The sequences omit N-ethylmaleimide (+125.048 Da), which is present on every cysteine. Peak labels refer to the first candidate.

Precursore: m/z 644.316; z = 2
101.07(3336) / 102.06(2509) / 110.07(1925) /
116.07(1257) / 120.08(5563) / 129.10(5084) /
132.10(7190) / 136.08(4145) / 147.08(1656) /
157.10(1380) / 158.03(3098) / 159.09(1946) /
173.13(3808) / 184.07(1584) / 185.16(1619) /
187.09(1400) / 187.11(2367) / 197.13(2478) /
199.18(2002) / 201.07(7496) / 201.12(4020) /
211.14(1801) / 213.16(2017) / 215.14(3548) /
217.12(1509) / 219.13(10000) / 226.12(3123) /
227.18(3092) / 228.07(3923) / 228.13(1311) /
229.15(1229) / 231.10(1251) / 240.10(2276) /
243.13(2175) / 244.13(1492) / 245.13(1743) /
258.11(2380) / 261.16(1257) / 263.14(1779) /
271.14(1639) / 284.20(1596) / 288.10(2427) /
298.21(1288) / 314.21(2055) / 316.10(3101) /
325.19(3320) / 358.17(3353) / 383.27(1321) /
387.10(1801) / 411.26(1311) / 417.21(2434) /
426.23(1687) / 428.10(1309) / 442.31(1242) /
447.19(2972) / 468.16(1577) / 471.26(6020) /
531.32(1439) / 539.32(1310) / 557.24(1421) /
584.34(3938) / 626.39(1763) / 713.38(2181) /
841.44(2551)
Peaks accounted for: 132.10 = y1, 219.13 = y2, 447.19 = y3, 358.17 = b2, 471.26 = b3, 584.34 = b4, 713.38 = b5, 841.44 = b6, 201.12 = y2-H2O, 557.24 = y4-H2O, 101.07 = Q immonium, 102.06 = E immonium
Best hit: DK[+114.0429]LIEQCSL, probability 0.99
PTMs: a diglycine remnant of ubiquitin on K2
Formula: C54H90N14O20S
Intensity explained: 30%
Bond coverage: 7 of 8
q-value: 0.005
Protein's organism: Caenorhabditis elegans
Precursor neutral mass: 1286.617 Da
Order not fixed by the main ion series: D1-K2

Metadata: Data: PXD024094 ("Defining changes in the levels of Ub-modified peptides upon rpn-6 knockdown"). The sample analysed here came from Caenorhabditis elegans. Recorded for this sample: material: whole worms; genotype: wild type; time: day 5 of adulthood; extract: diGly (K-ε-GG) peptide enrichment; treatment: vector RNAi (control). Proteins were proteolysed with trypsin. Instrument = Q Exactive HF; fragmentation = HCD.